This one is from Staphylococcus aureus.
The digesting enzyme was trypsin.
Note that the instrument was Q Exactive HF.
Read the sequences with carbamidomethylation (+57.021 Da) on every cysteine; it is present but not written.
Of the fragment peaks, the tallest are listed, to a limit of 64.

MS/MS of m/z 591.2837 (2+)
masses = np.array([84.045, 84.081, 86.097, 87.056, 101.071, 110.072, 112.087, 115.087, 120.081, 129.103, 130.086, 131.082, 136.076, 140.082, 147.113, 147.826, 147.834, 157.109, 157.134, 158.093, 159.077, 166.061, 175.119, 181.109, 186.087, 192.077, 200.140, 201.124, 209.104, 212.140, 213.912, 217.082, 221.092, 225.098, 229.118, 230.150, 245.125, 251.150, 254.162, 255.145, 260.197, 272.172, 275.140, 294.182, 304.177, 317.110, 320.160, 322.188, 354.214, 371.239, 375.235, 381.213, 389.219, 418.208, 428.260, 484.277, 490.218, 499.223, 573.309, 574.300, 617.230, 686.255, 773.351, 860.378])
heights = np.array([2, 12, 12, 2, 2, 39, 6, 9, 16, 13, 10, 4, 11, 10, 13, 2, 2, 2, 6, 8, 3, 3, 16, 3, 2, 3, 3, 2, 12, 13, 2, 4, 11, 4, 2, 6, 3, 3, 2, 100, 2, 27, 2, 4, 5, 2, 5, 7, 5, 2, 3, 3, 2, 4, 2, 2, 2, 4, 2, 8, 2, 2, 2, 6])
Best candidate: ALHSDNYSFK
Reliability: very strong
Mods: none; Elemental formula: C53H76N14O17; Theoretical neutral mass: 1180.5513 Da; Precursor mass error: +1.3 ppm; Order not shown by the fragments: A1-L2, D5-Y7
Identified fragments: {"147.113": "y1", "294.182": "y2", "381.213": "y3", "773.351": "y6", "860.378": "y7", "499.223": "y8++", "322.188": "b3", "129.103": "y1-H2O", "130.086": "y1-NH3", "490.218": "y8-H2O++", "304.177": "b3-H2O", "157.134": "a2", "317.110": "int. SDN", "84.081": "Imm-K-NH3", "86.097": "Imm-L/I", "87.056": "Imm-N", "110.072": "Imm-H", "120.081": "Imm-F", "136.076": "Imm-Y"}